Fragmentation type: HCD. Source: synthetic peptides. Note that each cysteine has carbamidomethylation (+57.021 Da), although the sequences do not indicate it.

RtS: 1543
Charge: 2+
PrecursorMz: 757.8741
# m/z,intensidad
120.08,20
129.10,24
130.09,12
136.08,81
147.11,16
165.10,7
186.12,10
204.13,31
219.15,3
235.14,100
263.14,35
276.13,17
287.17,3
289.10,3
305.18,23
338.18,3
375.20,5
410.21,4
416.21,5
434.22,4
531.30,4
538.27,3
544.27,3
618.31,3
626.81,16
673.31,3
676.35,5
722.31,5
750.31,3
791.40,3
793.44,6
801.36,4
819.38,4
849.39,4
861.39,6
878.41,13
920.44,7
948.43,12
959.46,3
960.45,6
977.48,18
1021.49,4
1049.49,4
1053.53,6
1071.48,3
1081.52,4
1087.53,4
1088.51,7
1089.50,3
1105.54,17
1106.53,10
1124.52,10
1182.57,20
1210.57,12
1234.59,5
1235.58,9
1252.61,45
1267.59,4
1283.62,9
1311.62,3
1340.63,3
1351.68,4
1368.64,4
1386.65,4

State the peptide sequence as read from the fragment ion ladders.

The precursor ion (m/z 757.8741, charge 2+) has a neutral mass of 1513.734 Da.

Stepping through the y ions from the C-terminus, beginning from water plus a proton (19.018):
y1 147.11: +128.09 = K
y2 204.13: +57.02 = G
y3 305.18: +101.05 = T
y4 434.22: +129.04 = E
y6 722.31: +288.09 = a mass that would fit C(+57.02) + Q
y7 878.41: +156.10 = R
y8 977.48: +99.07 = V
y9 1105.54: +128.06 = Q
y10 1252.61: +147.07 = F
y11 1351.68: +99.07 = V
Final y -> MH+: 163.06 = Y

Series: b; read from: N-terminus; start: a proton (1.007):
b2 263.14: +262.13 = a mass that would fit V + Y
b3 410.21: +147.07 = F
b4 538.27: +128.06 = Q
b6 793.44: +255.17 = a mass that would fit R + V
b8 1081.52: +288.08 = a mass that would fit C(+57.02) + Q
b9 1210.57: +129.05 = E
b10 1311.62: +101.05 = T
b11 1368.64: +57.02 = G
From the last b ion to the whole peptide (MH+ - H2O): 128.09 = K

From these steps alone: YVFQVR[288.08]ETGK.

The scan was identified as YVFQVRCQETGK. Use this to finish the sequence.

- C[Carbamidomethyl]Q: calculated 288.089, observed 288.08
Total: 1513.735 Da calculated, 1513.734 Da from the precursor.

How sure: 0.99
Peak labels: imm F at 120.08, y1-H2O at 129.10, y1-NH3 at 130.09, imm Y at 136.08, y1 at 147.11, y2-H2O at 186.12, y2 at 204.13, a2 at 235.14, b2 at 263.14, FQ internal at 276.13, y3-H2O at 287.17, CQ internal at 289.10, y3 at 305.18, VFQ internal at 375.20, b3 at 410.21, y4-H2O at 416.21, y4 at 434.22, FQVR internal at 531.30, b4 at 538.27, y5-H2O at 544.27, y10 2+ at 626.81, y11 2+ at 676.35, y6 at 722.31, b6 at 793.44, y7-NH3 at 861.39, y7 at 878.41, y8-NH3 at 960.45, y8 at 977.48, a8 at 1053.53, b8 at 1081.52, y9-H2O at 1087.53, y9-NH3 at 1088.51, y9 at 1105.54, a9 at 1182.57, b9 at 1210.57, y10-H2O at 1234.59, y10-NH3 at 1235.58, y10 at 1252.61, a10 at 1283.62, b10 at 1311.62, y11 at 1351.68, b11 at 1368.64